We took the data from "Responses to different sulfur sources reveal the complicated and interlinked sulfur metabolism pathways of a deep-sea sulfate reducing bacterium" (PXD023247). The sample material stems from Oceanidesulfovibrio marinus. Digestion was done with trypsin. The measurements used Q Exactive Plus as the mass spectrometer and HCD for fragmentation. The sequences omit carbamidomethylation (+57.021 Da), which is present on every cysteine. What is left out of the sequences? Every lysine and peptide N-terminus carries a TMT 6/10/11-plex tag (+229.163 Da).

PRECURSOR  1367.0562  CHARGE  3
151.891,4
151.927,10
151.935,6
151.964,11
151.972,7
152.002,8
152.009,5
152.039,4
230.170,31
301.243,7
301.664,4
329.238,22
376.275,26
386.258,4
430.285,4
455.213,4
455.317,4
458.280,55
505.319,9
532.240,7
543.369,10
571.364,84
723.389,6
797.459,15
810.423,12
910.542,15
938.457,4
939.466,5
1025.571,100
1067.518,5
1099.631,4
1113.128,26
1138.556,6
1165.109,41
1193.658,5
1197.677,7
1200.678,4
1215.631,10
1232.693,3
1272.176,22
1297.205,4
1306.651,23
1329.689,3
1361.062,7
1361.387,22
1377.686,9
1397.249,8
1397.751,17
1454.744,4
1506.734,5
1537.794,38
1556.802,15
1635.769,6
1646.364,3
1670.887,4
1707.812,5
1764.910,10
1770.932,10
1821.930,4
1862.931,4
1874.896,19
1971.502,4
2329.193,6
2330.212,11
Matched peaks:
  376.275 y1 +K
  505.319 y2 +E
  723.389 y4 +SM
  810.423 y5 +S
  939.466 y6 +E
  1067.518 y7 +Q
  1138.556 y8 +A
  1306.651 y10 +PA
  1377.686 y11 +A
  1506.734 y12 +E
  1635.769 y13 +E
  1874.896 y16 +PAA
  2329.193 y18 +PK
  1165.109 y18^2
  1215.631 y19^2 +T
  1272.176 y20^2 +L
  1329.689 y21^2 +D
  1537.794 y25^2
  1764.910 y29^2
  329.238 b1 +V
  458.280 b2 +E
  571.364 b3 +L
  797.459 b5 +PE
  910.542 b6 +I
  1025.571 b7 +D
  1193.658 b9 +PA
  1556.802 b12 +TFD
  1770.932 b14 +LT
  1113.128 b16^2 +PK
  1232.693 b19^2 +PAA
  1297.205 b20^2 +E
  1397.249 b22^2 +EA
  301.243 a1
  430.285 a2
  543.369 a3
  1361.387 prec-NH3^3
  455.213 internal PEID
  455.317 internal PK
  532.240 internal PATFD
  230.170 tag ion
  1397.751 b22^2+i
  2330.212 y18+i
Rank 1: VELPEIDPATFDLTPKPAAEEAPAAQESSMEK
Posterior probability: 0.99
Precursor error: +3.4 ppm; Matched intensity: 86%; Bond coverage: 23 of 31; Protein match: OmpH family outer membrane protein (E8L03_09855, A0ABX6NF63); Taxon: Oceanidesulfovibrio marinus; Precursor neutral mass: 4098.147 Da